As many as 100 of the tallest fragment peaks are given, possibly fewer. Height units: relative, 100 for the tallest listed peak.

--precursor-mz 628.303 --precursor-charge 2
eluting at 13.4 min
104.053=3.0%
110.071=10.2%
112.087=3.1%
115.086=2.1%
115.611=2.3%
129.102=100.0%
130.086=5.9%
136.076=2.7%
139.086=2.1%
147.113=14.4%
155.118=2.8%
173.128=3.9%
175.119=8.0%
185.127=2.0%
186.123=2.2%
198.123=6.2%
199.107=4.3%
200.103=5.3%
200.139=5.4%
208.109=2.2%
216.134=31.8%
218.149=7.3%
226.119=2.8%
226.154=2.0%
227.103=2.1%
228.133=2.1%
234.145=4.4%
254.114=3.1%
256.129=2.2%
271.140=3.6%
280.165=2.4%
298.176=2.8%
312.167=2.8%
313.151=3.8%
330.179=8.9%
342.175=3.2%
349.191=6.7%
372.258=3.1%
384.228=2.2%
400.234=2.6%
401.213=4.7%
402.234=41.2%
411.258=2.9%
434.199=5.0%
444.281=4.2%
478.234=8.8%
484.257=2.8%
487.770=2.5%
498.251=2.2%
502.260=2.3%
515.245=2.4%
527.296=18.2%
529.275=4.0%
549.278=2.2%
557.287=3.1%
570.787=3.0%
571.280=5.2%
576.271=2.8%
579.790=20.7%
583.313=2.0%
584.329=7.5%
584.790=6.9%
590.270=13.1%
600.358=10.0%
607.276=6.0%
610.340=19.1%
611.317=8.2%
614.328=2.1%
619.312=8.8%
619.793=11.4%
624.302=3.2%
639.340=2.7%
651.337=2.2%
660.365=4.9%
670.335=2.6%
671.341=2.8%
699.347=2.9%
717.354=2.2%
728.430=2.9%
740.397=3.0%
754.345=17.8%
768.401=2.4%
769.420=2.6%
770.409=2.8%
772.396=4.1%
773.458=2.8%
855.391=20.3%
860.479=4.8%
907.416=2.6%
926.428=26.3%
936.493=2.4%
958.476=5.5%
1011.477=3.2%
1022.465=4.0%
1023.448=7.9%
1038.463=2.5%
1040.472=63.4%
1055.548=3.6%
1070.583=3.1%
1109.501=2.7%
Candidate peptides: {"SKNATFEEMAK": 0.99}
Formula: C53H86N14O19S | Theoretical neutral mass: 1254.5914 Da | Protein: PpiC-type peptidyl-prolyl cis-trans isomerase (Amuc_0289, B2UMS5) | Protein's organism: Akkermansia muciniphila | Observed mass: 1254.591 Da | Order not fixed by the main ion series: none
Peaks accounted for:
147.113,y1
218.149,y2
349.191,y3
478.234,y4
607.276,y5
754.345,y6
855.391,y7
926.428,y8
1040.472,y9
584.790,y10 2+
216.134,b2
330.179,b3
401.213,b4
502.260,b5
907.416,b8
1038.463,b9
1109.501,b10
129.102,y1-H2O
130.086,y1-NH3
200.139,y2-H2O
1022.465,y9-H2O
1023.448,y9-NH3
576.271,y10-NH3 2+
198.123,b2-H2O
199.107,b2-NH3
312.167,b3-H2O
313.151,b3-NH3
484.257,b5-H2O
619.793,p-NH3 2+
104.053,immonium M

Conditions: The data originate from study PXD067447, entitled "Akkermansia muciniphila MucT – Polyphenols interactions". The sample under study is from Akkermansia muciniphila ATCC BAA-835. Protease used: trypsin. The instrument in this experiment was Orbitrap Exploris 480; ions were fragmented by HCD.